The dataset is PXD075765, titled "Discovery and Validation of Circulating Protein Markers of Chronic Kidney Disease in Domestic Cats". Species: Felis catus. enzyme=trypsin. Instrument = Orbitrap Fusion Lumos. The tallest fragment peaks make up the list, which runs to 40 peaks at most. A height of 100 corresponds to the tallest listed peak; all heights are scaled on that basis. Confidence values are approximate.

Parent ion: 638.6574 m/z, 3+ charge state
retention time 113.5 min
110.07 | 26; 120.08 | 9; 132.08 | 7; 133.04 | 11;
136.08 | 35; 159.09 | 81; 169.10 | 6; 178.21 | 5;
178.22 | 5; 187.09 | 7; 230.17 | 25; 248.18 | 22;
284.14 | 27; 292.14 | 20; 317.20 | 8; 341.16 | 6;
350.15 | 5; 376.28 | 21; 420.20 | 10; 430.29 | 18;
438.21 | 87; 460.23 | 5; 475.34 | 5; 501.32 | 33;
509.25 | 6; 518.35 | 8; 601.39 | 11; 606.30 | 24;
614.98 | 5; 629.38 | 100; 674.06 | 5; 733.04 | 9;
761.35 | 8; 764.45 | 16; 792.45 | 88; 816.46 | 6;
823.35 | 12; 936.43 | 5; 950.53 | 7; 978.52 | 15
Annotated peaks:
mz,ion
284.14,y(2) +HQ
341.16,y(3) +G
438.21,y(4) +P
509.25,y(5) +A
606.30,y(6) +P
823.35,y(8) +GC(+57.02)
936.43,y(9) +L
317.20,b(1) +(+229.16)-S
430.29,b(2) +I
501.32,b(3) +A
629.38,b(4) +Q
792.45,b(5) +Y
978.52,b(6) +W
420.20,y(4)-H2O
601.39,a(4)
764.45,a(5)
950.53,a(6)
169.10,int PA
292.14,int PGH
350.15,int YW
460.23,int PAPGH
110.07,Imm-H
133.04,Imm-C(cam)
136.08,Imm-Y
159.09,Imm-W
230.17,intact tag
Putative peptide: (+229.16)-SIAQYWLGC(+57.02)PAPGHQ
Confidence: very strong, 99%
Modified residues: a TMT 6/10/11-plex tag on the N-terminus and carbamidomethylation on C9; Elemental formula: C84[13C]4H129N22[15N]O23S; Calculated mass: 1912.9457 Da; Matched intensity: 85%; Bonds covered: 12 of 14; Source protein: SMB domain-containing protein (VTN, A0ABI8A335); Residues: 454-468; Organism: Felis catus; Neutral mass: 1912.950 Da